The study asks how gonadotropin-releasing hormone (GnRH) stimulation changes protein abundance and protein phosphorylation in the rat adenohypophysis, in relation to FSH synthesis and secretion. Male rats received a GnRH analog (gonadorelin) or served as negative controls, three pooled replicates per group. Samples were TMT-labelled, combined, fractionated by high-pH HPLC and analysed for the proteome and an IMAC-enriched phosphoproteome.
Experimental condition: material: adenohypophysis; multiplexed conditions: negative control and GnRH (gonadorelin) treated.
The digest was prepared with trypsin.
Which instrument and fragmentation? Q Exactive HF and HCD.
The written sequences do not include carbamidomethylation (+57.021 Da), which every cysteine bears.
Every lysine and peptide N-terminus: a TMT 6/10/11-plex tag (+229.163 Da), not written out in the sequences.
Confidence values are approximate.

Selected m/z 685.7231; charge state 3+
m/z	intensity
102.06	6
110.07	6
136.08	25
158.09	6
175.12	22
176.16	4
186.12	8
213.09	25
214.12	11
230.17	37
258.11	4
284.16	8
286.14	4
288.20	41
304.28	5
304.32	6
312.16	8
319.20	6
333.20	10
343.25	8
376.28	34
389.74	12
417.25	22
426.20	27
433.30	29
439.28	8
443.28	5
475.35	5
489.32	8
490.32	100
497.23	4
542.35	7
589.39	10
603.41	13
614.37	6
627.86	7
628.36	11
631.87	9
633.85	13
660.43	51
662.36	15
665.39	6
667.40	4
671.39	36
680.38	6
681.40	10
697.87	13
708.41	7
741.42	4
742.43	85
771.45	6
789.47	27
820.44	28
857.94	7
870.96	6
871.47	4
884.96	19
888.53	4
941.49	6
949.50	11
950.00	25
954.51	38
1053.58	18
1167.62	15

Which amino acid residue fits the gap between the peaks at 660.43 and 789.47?
A difference of 129.04 is observed; it matches glutamate (E), residue mass 129.04.

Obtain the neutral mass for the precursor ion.
It is 2054.147 Da, since (m/z − 1.00728) × 3 gives that value.

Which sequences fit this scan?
{"VNVEAPDVNVEGLGGK": "99%"}

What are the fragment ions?
102.06 (immonium E) | 186.12 (internal-NV-CO) | 213.09 (internal-PD) | 214.12 (internal-NV) | 230.17 (cleaved tag) | 286.14 (internal-VEG) | 312.16 (internal-PDV) | 376.28 (y1) | 426.20 (internal-PDVN) | 433.30 (y2) | 443.28 (b2) | 490.32 (y3) | 542.35 (b3) | 603.41 (y4) | 660.43 (y5) | 671.39 (b4) | 742.43 (b5) | 771.45 (y6-H2O) | 789.47 (y6) | 888.53 (y7) | 954.51 (b7) | 1053.58 (b8) | 1167.62 (b9)

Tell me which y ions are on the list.
y1, y2, y3, y4, y5, y6 and y7.

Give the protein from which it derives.
AHNAK nucleoprotein (Ahnak, A0ABK0LFP9), residues 696 to 711.

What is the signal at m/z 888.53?
The ion at m/z 888.53 is y7, corresponding to the last 7 residues (VEGLGGK), charge 1+.

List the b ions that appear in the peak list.
b2, b3, b4, b5, b7, b8 and b9.